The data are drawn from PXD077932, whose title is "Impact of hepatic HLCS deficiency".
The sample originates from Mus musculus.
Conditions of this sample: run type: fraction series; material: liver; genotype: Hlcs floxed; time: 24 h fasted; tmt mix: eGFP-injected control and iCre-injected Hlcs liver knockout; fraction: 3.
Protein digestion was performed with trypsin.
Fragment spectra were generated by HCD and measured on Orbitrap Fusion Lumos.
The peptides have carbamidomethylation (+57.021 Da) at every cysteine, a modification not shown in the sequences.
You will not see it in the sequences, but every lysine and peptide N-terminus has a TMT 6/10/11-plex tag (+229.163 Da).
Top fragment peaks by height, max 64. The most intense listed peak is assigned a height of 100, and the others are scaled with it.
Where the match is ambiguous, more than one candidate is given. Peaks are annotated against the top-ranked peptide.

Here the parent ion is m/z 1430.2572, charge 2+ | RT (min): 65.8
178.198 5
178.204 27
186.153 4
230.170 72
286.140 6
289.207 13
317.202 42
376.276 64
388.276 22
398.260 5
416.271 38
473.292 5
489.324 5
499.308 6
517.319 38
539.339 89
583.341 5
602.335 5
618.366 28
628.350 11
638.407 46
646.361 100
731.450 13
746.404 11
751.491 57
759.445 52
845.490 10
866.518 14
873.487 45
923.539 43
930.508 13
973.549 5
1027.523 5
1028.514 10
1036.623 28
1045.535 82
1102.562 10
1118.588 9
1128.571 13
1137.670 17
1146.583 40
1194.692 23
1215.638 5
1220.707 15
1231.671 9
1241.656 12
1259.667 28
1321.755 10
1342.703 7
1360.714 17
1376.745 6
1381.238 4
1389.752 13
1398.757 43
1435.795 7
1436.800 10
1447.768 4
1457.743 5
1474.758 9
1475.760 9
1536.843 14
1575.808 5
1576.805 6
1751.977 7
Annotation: 376.28 is y1 +K, 539.34 is y2 +Y, 638.41 is y3 +V, 751.49 is y4 +I, 866.52 is y5 +D, 923.54 is y6 +G, 1036.62 is y7 +L, 1137.67 is y8 +T, 317.20 is b1 +S, 416.27 is b2 +V, 517.32 is b3 +T, 646.36 is b4 +E, 759.45 is b5 +L, 873.49 is b6 +N, 930.51 is b7 +G, 1045.54 is b8 +D, 1146.58 is b9 +T, 1259.67 is b10 +I, 1360.71 is b11 +T, 1474.76 is b12 +N, 1575.81 is b13 +T, 1220.71 is y9-64, 1321.76 is y10-64, 1435.80 is y11-64, 1536.84 is y12-64, 398.26 is b2-18, 499.31 is b3-18, 628.35 is b4-18, 1027.52 is b8-18, 1028.51 is b8-17, 1128.57 is b9-18, 1241.66 is b10-18, 1342.70 is b11-18, 1457.74 is b12-17, 289.21 is a1, 388.28 is a2, 489.32 is a3, 618.37 is a4, 731.45 is a5, 845.49 is a6, 1118.59 is a9, 1231.67 is a10, 286.14 is int. LGD, 230.17 is whole tag, 1436.80 is y11-64 M+1, 1475.76 is b12 M+1, 1576.81 is b13 M+1
Interpretation: SVTELNGDTITNTM(ox)TLGDIVYK
Confidence: very high
Modified residues: oxidation on M14; Elemental formula: C118[13C]8H209N27[15N]2O43S; Mass error: +0.3 ppm; Cleavages seen: 21 of 21; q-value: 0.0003; Source protein: Fatty acid-binding protein, liver (Fabp1, P12710); Organism: Mus musculus; Order not fixed by the main ion series: none